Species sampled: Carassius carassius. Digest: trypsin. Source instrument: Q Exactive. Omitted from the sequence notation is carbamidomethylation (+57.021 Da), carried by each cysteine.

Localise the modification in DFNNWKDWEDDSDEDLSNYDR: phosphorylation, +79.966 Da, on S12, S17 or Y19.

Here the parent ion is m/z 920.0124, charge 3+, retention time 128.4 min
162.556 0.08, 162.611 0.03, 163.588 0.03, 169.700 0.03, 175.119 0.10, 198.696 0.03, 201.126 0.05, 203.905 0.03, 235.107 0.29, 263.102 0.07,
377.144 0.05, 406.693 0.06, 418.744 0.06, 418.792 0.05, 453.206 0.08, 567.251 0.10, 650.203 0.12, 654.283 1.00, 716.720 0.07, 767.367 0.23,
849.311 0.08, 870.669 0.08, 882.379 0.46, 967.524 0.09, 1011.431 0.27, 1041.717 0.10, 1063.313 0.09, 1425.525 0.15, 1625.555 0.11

The site is S12: DFNNWKDWEDDS(+79.97)DEDLSNYDR. S12 fits y5 at 654.283, y6 at 767.367 and y8 at 1011.431; the alternative, S17, fails to. On the basis of y5 at 654.283, y6 at 767.367 and y8 at 1011.431, the site that fits is S12, not Y19.

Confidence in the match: 99%
Interpreted peaks:
654.283  y5
235.107  a2
1011.431  y8
767.367  y6
1425.525  y12-H3PO4
567.251  y4
175.119  y1
453.206  y3
263.102  b2
377.144  b3